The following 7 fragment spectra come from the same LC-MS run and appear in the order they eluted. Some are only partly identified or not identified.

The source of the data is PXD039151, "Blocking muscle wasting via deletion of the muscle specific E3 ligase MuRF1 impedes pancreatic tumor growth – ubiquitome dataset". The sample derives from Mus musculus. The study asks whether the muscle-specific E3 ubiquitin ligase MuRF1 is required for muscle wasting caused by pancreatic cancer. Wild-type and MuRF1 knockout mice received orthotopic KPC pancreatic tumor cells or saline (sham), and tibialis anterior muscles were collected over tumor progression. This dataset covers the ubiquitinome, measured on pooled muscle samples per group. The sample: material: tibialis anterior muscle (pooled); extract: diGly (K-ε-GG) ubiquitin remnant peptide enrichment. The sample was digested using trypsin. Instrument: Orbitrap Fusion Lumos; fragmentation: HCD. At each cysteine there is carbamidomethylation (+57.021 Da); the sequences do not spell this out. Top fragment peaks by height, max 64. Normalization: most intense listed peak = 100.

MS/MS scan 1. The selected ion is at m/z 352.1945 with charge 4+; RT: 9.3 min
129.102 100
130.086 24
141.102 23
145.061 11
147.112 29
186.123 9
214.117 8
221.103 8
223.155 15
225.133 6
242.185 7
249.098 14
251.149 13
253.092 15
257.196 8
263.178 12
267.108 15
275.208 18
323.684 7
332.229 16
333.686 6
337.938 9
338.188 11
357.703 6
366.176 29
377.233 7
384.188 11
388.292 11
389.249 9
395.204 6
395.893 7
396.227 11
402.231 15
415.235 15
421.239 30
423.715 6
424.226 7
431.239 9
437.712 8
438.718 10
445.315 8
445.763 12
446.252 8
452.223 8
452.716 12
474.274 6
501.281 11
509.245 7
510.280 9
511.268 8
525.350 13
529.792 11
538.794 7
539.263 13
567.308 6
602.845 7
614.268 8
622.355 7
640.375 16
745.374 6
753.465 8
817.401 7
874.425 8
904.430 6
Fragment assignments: y1-H2O 129.102, y1-NH3 130.086, b2 145.061, y1 147.112, y2-H2O 257.196, y4^2 263.178, y2 275.208, HID internal 366.176, y6^2 377.233, y3 388.292, y9^3 421.239, y7^2 445.763, y8-H2O^2 501.281, K(+114.04)EH internal 509.245, y8^2 510.280, y4 525.350, y5 640.375, y6 753.465
Sequence: SGK(+114.04)EHIDHIKK [secure]
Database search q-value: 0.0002 | Species: Mus musculus | Residues the ladder does not order: S1-G2

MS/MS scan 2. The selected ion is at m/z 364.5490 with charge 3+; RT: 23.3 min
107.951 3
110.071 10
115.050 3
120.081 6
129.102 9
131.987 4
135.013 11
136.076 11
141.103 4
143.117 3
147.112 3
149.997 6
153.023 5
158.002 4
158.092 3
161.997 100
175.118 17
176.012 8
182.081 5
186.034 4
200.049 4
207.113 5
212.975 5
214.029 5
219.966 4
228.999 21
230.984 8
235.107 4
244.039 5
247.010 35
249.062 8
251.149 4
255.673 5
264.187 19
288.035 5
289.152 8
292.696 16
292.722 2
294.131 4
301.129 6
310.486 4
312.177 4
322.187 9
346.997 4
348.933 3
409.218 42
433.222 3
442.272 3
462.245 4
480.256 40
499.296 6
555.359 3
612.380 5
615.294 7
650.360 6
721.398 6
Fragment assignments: imm F 120.081, y1-NH3 158.092, y1 175.118, y2 322.187, y3 409.218, b3 442.272, y4-H2O 462.245, y4 480.256, b4 499.296, b5 612.380, y6 650.360, y7 721.398
Sequence: KK(+114.04)AGLASFR [favoured]; else K(+114.04)KAGLASFR [outside chance]
The peaks do not settle the modification site.
Species: Mus musculus

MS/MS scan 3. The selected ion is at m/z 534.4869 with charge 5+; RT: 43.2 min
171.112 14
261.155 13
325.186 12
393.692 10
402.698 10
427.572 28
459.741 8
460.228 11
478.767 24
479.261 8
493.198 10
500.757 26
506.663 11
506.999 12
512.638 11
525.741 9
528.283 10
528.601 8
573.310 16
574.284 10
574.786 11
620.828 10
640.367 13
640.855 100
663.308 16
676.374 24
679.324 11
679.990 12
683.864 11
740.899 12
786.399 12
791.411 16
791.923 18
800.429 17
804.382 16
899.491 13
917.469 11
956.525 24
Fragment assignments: b2 171.112, PLN internal 325.186, y10^3 427.572, y7^2 478.767, y4-H2O 528.283, y10^2 640.855, b6 663.308, y11^2 676.374, y12^2 740.899, y13^2 791.411, y7 956.525
Sequence: VAPEEHPTLLTEAPLNPK(+114.04)ANREK [favoured]; else VAPEEHPTLLTEAPLNPKANREK(+114.04) [outside chance]
The peaks do not settle the modification site.

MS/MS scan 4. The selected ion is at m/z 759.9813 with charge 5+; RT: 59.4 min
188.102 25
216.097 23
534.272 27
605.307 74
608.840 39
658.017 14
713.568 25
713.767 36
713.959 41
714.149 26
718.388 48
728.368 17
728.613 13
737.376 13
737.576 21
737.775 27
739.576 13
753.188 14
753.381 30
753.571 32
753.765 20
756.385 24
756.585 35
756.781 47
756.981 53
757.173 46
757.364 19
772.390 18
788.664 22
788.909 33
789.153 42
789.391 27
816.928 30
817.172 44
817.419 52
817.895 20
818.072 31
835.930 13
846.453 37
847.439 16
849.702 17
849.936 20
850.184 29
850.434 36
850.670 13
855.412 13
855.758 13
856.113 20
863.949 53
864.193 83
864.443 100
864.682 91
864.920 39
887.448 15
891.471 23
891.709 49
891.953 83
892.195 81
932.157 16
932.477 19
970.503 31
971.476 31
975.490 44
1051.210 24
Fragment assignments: a2 188.102, b2 216.097, y4 534.272, y5 605.307, y10^2 608.840, y17^3 658.017, y6 718.388, precursor-H2O^5 756.385, precursor-NH3^5 756.585, precursor-NH3^5 13C 756.781, precursor-NH3^5 13C2 756.981, y20^3 772.390, b13-H2O^2 788.909, b13-NH3^2 789.391, y21^3 818.072, y7 846.453, b14^2 855.412, y22^3 855.758, b7 887.448, y24^3 932.157, y25^3 970.503, y8 975.490, y26^3 1051.210
Sequence: NTQGMLK(+114.04)DTQLHLDDALRGQDDLKEQLAMVER [favoured]; else NTQGMLKDTQLHLDDALRGQDDLK(+114.04)EQLAMVER [outside chance]
The peaks do not settle the modification site.
Species: Mus musculus

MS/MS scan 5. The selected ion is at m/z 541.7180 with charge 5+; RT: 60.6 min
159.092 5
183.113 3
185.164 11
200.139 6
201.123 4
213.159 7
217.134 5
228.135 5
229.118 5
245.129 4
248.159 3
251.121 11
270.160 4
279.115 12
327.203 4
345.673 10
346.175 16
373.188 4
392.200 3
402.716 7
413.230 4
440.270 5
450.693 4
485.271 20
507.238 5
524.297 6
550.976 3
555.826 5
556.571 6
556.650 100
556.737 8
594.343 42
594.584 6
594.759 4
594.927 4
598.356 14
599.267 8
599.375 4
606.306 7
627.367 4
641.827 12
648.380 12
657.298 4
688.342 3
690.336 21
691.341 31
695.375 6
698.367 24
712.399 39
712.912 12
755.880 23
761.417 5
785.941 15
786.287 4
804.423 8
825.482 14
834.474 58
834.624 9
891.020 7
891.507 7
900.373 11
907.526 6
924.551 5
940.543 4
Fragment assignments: imm W 159.092, LV-CO internal 185.164, LN-CO internal 200.139, LV internal 213.159, PF-CO internal 217.134, LN internal 228.135, PF internal 245.129, y2 248.159, NLV internal 327.203, PFQ internal 373.188, b5 485.271, y13^3 524.297, y9^2 555.826, y14^3 556.650, y15^3 594.343, b6 598.356, y16^3 627.367, y11^2 648.380, b7-NH3 695.375, b7 712.399, y13^2 785.941, b8 825.482, y14^2 834.474, y15^2 891.020, b9-NH3 907.526, b9 924.551, y16^2 940.543
Sequence: KVGEALNLVIPFQGKPRPQVVWTK [probable]
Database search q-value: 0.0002 | Species: Mus musculus | Residues the ladder does not order: K1-A5, F12-Q13, G14-K15, P16-W22, T23-K24

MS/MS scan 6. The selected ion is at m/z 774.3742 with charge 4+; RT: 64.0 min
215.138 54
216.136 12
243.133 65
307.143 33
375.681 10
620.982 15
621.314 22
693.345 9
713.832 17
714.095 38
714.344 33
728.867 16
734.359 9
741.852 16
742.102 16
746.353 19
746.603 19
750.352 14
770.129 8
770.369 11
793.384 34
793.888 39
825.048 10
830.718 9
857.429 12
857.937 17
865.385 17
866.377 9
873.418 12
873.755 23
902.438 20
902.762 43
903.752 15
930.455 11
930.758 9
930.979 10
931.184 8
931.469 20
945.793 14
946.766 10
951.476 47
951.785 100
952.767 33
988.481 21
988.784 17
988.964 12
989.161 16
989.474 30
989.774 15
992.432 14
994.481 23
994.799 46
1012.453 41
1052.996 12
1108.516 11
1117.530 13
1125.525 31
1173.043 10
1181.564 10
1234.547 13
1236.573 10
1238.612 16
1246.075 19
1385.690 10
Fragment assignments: a2 215.138, b2 243.133, y2 307.143, y6^2 375.681, y15^3 620.982, y15^3 13C 621.314, y11^2 693.345, y12^2 728.867, b6 734.359, b12-H2O^2 746.353, y6 750.352, precursor-NH3^4 770.129, y13^2 793.384, y13^2 13C 793.888, y20^3 830.718, y14^2 857.429, y14^2 13C 857.937, y7 865.385, y21^3 873.418, y21^3 13C 873.755, y22^3 902.438, y15^2 930.979, y16^2 988.481, y24^3 994.481, y8 1012.453, y17^2 1052.996, y9-NH3 1108.516, y9 1125.525, b10 1234.547, y20-H2O^2 1236.573, y10 1238.612, y11 1385.690
Sequence: IEFSKEQQEDFKEAFLLFDRTGECK [secure]
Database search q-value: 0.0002 | Species: Mus musculus | Residues the ladder does not order: R20-E23, C24-K25

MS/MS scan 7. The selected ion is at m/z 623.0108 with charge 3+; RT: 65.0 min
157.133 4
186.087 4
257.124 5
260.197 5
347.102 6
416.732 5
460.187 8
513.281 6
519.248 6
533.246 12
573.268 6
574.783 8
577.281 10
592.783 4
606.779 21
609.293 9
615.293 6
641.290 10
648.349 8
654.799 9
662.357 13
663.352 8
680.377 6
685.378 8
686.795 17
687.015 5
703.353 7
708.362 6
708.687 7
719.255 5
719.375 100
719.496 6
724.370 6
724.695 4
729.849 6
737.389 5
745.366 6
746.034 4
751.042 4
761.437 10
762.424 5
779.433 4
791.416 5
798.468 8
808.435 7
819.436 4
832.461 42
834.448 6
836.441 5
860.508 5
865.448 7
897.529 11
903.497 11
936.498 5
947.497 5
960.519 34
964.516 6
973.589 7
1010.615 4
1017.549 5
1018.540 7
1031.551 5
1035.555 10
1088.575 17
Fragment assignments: GAG internal 186.087, GAGA internal 257.124, y2 260.197, GCE internal 347.102, y7^2 416.732, IGCE internal 460.187, y5 662.357, b5-NH3 663.352, b5 680.377, y6 719.375, b6-H2O 761.437, b6-NH3 762.424, b6 779.433, b7-NH3 819.436, y7 832.461, y8 903.497, b9-NH3 947.497, y9 960.519, b9 964.516, b10-H2O 1017.549, b10-NH3 1018.540, y10 1031.551, b10 1035.555, y11 1088.575
Sequence: QKYFLVGAGAIGCELLK [secure]
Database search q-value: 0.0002 | Residues the ladder does not order: Q1-L5, C13-L15, L16-K17